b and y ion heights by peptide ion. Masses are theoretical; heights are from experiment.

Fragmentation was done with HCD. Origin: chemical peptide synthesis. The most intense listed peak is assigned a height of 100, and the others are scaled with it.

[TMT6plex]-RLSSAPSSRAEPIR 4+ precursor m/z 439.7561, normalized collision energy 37
928.541[1] "b(7)",
744.457[7] "b(5)",
734.907[3] "b(12)++",
686.381[18] "b(11)++",
685.873[10] "y(13)++",
673.419[3] "b(4)",
629.331[16] "y(12)++",
585.815[19] "y(11)++",
585.336[36] "y(5)",
542.299[20] "y(10)++",
527.969[14] "b(13)+++",
514.298[13] "y(4)",
508.290[13] "b(8)++",
506.780[100] "y(9)++",
490.274[44] "b(12)+++",
464.774[29] "b(7)++",
458.254[85] "y(8)++",
457.923[74] "b(11)+++",
457.584[4] "y(13)+++",
421.258[10] "b(6)++",
414.909[6] "b(10)+++",
414.738[7] "y(7)++",
391.230[19] "b(9)+++",
385.256[73] "y(3)",
372.732[45] "b(5)++",
371.222[3] "y(6)++",
338.189[15] "y(9)+++",
337.213[14] "b(4)++",
293.697[4] "b(3)++",
288.203[4] "y(2)",
193.639[14] "b(1)++",
193.132[6] "y(3)++",
175.119[74] "y(1)"

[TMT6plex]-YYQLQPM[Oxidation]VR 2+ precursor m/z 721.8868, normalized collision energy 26
1268.655[10] "b(8)",
1050.540[31] "y(8)",
925.498[100] "b(5)",
887.477[14] "y(7)",
797.440[32] "b(4)",
759.418[12] "y(6)",
684.355[24] "b(3)",
646.334[14] "y(5)",
556.297[24] "b(2)",
518.276[23] "y(4)",
393.234[49] "b(1)",
274.187[7] "y(2)",
175.119[32] "y(1)"

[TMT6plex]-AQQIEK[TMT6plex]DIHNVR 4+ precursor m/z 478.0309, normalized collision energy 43
799.451[4] "b(5)",
753.400[7] "y(6)",
676.896[5] "y(9)++",
670.409[7] "b(4)",
638.373[24] "y(5)",
636.372[37] "b(7)++",
620.354[20] "y(8)++",
578.858[5] "b(6)++",
557.324[59] "b(3)",
555.833[14] "y(7)++",
525.289[53] "y(4)",
429.266[100] "b(2)",
388.230[73] "y(3)",
319.690[9] "y(5)++",
301.207[88] "b(1)",
274.187[20] "y(2)",
263.148[77] "y(4)++",
175.119[46] "y(1)"

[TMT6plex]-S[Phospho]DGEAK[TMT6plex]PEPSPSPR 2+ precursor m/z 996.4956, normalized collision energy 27
1480.796[15] "y(12)",
1352.650[14] "b(8)",
1294.732[9] "y(10)",
1223.695[9] "y(9)",
1126.555[24] "b(6)",
866.437[70] "y(8)",
798.415[28] "y(13)++",
769.297[13] "b(5)",
740.901[81] "y(12)++",
698.260[23] "b(4)",
647.869[10] "y(10)++",
640.341[100] "y(6)",
512.195[62] "b(2)",
456.257[19] "y(4)",
397.169[10] "b(1)",
272.172[24] "y(2)"

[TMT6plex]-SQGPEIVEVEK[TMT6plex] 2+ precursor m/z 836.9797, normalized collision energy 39
1356.757[3] "y(10)",
1297.684[5] "b(10)",
1228.699[13] "y(9)",
1171.677[11] "y(8)",
1168.641[9] "b(9)",
1074.624[2] "y(7)",
1069.573[28] "b(8)",
945.582[12] "y(6)",
940.530[27] "b(7)",
841.462[50] "b(6)",
832.498[32] "y(5)",
733.429[43] "y(4)",
728.378[76] "b(5)",
604.387[46] "y(3)",
599.335[4] "b(4)",
505.318[52] "y(2)",
502.282[50] "b(3)",
445.261[75] "b(2)",
376.276[100] "y(1)",
317.202[83] "b(1)"

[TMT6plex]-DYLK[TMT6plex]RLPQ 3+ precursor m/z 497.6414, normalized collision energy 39
621.345[7] "b(3)",
573.863[41] "y(7)++",
567.855[5] "b(5)++",
513.314[4] "y(4)",
508.260[44] "b(2)",
489.805[46] "b(4)++",
435.790[3] "y(5)++",
357.213[6] "y(3)",
345.197[44] "b(1)",
244.129[100] "y(2)",
147.076[28] "y(1)"

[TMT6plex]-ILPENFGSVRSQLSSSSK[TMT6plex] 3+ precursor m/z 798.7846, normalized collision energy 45
1451.802[1] "y(12)",
1208.680[1] "y(9)",
1186.667[2] "b(9)",
1087.599[4] "b(8)",
1052.578[9] "y(8)",
1026.550[3] "y(17)++",
1000.567[4] "b(7)",
970.008[9] "y(16)++",
966.523[1] "b(16)++",
965.547[4] "y(7)",
943.545[3] "b(6)",
921.481[2] "y(15)++",
856.960[4] "y(14)++",
837.488[9] "y(6)",
799.939[2] "y(13)++",
796.477[18] "b(5)",
779.433[1] "b(12)++",
726.404[2] "y(12)++",
724.404[20] "y(5)",
682.434[13] "b(4)",
637.372[13] "y(4)",
604.843[1] "y(9)++",
553.391[1] "b(3)",
550.340[11] "y(3)",
463.308[13] "y(2)",
456.338[49] "b(2)",
376.276[24] "y(1)",
343.254[100] "b(1)"